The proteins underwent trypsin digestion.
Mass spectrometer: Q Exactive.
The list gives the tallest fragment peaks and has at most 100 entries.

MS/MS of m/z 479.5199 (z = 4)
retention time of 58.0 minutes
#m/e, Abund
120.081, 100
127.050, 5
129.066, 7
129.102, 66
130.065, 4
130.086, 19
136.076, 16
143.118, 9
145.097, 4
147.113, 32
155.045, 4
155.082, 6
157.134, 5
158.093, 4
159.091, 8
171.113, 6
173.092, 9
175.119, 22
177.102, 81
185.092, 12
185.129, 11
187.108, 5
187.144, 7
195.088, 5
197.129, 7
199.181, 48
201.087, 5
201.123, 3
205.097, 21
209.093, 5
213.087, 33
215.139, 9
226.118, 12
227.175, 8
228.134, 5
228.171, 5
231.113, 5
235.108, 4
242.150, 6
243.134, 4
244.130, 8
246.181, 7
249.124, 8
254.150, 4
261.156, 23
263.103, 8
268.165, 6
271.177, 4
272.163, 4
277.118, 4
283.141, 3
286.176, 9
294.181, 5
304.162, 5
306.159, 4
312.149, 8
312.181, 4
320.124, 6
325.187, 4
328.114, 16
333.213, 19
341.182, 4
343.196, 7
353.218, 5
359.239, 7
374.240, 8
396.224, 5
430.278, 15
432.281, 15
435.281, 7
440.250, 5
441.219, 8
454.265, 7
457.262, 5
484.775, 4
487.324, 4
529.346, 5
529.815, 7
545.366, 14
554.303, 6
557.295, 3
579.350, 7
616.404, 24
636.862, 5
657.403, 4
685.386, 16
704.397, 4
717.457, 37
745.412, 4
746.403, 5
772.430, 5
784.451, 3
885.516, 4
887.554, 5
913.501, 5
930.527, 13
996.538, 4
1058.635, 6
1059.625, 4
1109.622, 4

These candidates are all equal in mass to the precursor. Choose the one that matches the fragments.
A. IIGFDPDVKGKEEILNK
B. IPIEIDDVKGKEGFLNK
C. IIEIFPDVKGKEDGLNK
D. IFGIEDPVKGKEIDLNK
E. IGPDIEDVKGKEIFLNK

Candidate A. Count the b and y ions that match: 12 for A, 3 for B, 6 for C, 3 for D and 5 for E.

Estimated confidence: 0.99
Explained peaks: 120.081 (immonium F); 129.102 (y1-H2O); 130.086 (y1-NH3); 147.113 (y1); 199.181 (a2); 227.175 (b2); 244.130 (y2-NH3); 261.156 (y2); 320.124 (int GFD); 328.114 (int DPD); 374.240 (y3); 440.250 (int PDVK); 457.262 (y12 3+); 487.324 (y4); 529.815 (y9 2+); 579.350 (y10 2+); 636.862 (y11 2+); 685.386 (y12 2+); 745.412 (y6); 913.501 (y8-NH3); 930.527 (y8)
Likely co-fragmented peptide: AGLTAIVSVK/2 at m/z 479.80, with 129.066 (b2); 242.150 (b3); 246.181 (y2); 333.213 (y3); 343.196 (b4); 432.281 (y4); 545.366 (y5); 616.404 (y6); 887.554 (y9)